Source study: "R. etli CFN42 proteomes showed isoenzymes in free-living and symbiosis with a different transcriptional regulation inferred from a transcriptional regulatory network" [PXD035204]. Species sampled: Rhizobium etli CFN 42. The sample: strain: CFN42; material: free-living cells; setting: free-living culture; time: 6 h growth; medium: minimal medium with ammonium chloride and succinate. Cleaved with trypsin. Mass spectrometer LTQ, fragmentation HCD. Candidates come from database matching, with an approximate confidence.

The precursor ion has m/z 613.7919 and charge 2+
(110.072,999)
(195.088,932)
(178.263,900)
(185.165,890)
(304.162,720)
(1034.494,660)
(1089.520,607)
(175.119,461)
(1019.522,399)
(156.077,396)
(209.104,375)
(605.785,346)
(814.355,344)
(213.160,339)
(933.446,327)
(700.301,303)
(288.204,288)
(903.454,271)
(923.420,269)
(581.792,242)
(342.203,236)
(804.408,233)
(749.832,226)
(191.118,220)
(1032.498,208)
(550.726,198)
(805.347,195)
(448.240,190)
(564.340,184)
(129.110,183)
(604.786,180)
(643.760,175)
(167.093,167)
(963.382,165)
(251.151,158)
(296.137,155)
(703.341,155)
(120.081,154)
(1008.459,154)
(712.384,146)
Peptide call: HGESLGNIDER (very high)
PTMs: none
Chemical formula: C49H79N17O20
Calculated mass: 1225.5687 Da
Backbone bonds with an ion: 6 of 10
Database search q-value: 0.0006
Protein: Phosphoglycerate mutase protein (RHE_CH02353, Q2K7Q3)
Position in protein: 8-18
Species: Rhizobium etli
Marked peaks:
(110.072,999) <imm. H>
(195.088,932) <b2>
(178.263,900) <none>
(185.165,890) <none>
(304.162,720) <y2>
(1034.494,660) <none>
(1089.520,607) <y10>
(175.119,461) <y1>
(1019.522,399) <none>
(156.077,396) <none>
(209.104,375) <none>
(605.785,346) <none>
(814.355,344) <none>
(213.160,339) <none>
(933.446,327) <none>
(700.301,303) <none>
(288.204,288) <none>
(903.454,271) <y8>
(923.420,269) <b9>
(581.792,242) <none>
(342.203,236) <none>
(804.408,233) <none>
(749.832,226) <none>
(191.118,220) <none>
(1032.498,208) <y9>
(550.726,198) <none>
(805.347,195) <none>
(448.240,190) <none>
(564.340,184) <none>
(129.110,183) <none>
(604.786,180) <prec-H2O(2+)>
(643.760,175) <none>
(167.093,167) <a2>
(963.382,165) <none>
(251.151,158) <none>
(296.137,155) <a3>
(703.341,155) <y6>
(120.081,154) <none>
(1008.459,154) <none>
(712.384,146) <none>